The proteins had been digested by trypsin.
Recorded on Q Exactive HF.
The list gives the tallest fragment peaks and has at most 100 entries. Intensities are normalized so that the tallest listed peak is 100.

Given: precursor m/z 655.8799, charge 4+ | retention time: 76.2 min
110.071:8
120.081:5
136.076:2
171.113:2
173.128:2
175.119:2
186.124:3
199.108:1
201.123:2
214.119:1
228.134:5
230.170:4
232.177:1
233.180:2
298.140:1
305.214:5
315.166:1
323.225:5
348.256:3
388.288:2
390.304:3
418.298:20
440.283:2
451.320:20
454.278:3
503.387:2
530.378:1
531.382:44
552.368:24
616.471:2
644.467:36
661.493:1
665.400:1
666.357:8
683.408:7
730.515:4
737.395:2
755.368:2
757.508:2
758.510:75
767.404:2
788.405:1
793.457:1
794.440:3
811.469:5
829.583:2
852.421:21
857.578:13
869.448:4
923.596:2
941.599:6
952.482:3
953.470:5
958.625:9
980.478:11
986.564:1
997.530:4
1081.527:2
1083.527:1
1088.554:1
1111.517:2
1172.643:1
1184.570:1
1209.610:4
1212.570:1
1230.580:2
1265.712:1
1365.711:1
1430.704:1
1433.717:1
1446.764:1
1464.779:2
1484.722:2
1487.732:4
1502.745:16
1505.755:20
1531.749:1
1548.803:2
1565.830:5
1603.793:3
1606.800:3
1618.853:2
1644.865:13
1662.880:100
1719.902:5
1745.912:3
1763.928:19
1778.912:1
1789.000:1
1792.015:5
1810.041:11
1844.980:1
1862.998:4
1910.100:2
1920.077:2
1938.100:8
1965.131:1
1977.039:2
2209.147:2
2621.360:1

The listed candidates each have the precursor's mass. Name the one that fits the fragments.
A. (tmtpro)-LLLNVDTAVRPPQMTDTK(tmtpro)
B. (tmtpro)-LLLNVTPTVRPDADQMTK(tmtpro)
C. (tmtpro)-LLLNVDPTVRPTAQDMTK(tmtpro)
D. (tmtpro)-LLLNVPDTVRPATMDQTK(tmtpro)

Final answer: B, (tmtpro)-LLLNVTPTVRPDADQMTK(tmtpro).

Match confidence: 0.99
Labelled peaks: 171.113 is TP-CO internal | 173.128 is VT-CO internal | 186.124 is NV-CO internal | 199.108 is TP internal | 201.123 is VT internal | 214.119 is NV internal | 228.134 is LN internal | 305.214 is whole tag | 315.166 is NVT internal | 390.304 is a(1) | 418.298 is b(1) | 451.320 is y(1) | 454.278 is PTVR internal | 503.387 is a(2) | 531.382 is b(2) | 552.368 is y(2) | 616.471 is a(3) | 644.467 is b(3) | 665.400 is y(3)-H2O | 666.357 is PTVRPD internal | 683.408 is y(3) | 730.515 is a(4) | 758.510 is b(4) | 793.457 is y(4)-H2O | 794.440 is y(4)-NH3 | 811.469 is y(4) | 829.583 is a(5) | 857.578 is b(5) | 941.599 is b(6)-NH3 | 958.625 is b(6) | 997.530 is y(6) | 1209.610 is y(8) | 1365.711 is y(9) | 1446.764 is y(10)-H2O | 1464.779 is y(10) | 1548.803 is y(11)-NH3 | 1565.830 is y(11) | 1644.865 is y(12)-H2O | 1662.880 is y(12) | 1745.912 is y(13)-H2O | 1763.928 is y(13) | 1792.015 is b(14)-H2O | 1810.041 is b(14) | 1844.980 is y(14)-H2O | 1862.998 is y(14) | 1910.100 is a(15) | 1920.077 is b(15)-H2O | 1938.100 is b(15) | 1977.039 is y(15)